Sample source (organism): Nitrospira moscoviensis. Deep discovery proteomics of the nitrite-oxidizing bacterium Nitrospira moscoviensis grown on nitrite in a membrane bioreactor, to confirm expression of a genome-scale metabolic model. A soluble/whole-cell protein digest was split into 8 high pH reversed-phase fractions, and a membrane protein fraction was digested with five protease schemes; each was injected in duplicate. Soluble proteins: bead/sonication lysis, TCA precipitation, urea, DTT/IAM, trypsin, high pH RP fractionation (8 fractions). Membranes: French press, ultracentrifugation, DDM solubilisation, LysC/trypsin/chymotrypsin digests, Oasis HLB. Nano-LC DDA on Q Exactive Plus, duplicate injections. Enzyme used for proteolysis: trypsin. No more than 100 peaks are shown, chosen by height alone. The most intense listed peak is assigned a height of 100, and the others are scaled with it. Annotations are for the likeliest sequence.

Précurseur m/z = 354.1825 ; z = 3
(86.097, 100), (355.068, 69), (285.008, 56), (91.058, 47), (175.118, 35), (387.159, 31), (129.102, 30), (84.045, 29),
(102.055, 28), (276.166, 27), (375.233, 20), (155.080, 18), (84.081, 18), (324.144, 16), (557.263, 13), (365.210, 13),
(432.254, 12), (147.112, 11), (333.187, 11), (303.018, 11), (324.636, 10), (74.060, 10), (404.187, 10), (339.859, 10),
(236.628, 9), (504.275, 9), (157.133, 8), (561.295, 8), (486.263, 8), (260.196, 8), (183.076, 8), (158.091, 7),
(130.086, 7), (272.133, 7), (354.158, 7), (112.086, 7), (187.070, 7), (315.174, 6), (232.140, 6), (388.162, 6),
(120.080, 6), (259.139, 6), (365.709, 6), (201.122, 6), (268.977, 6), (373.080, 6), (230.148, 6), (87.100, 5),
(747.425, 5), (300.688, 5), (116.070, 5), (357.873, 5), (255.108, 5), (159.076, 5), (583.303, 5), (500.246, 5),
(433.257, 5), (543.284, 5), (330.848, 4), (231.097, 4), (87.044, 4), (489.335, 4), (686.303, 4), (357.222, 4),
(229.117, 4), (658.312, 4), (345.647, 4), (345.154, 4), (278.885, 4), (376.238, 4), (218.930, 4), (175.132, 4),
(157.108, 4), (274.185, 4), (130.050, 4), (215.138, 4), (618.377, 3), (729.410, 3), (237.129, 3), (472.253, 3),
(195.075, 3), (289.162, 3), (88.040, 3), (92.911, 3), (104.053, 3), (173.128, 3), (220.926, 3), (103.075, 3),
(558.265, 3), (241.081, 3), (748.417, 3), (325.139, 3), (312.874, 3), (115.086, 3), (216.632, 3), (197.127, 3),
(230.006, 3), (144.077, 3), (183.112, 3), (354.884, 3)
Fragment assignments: y1 = 175.118 | y2 = 276.166 | y3 = 375.233 | y4 = 504.275 | y5 = 561.295 | b2 = 272.133 | b3 = 387.159 | b4 = 500.246 | b5 = 557.263 | b6 = 686.303 | y1-H2O = 157.108 | y1-NH3 = 158.091 | y2-NH3 = 259.139 | y3-H2O = 357.222 | y4-H2O = 486.263 | y5-H2O = 543.284 | b2-NH3 = 255.108 | a1 = 88.040 | a6 = 658.312 | imm(T) = 74.060 | imm(E-H2O) = 84.045 | imm(L/I) = 86.097 | imm(E) = 102.055 | imm(R-NH3) = 112.086 | imm(L/I) isotope = 87.100 | y3 isotope = 376.238 | b3 isotope = 388.162 | b5 isotope = 558.265
Best candidate: DRDIGEVTR, probability 99%
Modified residues: none | Monoisotopic mass: 1059.5309 Da | Precursor error: -4.9 ppm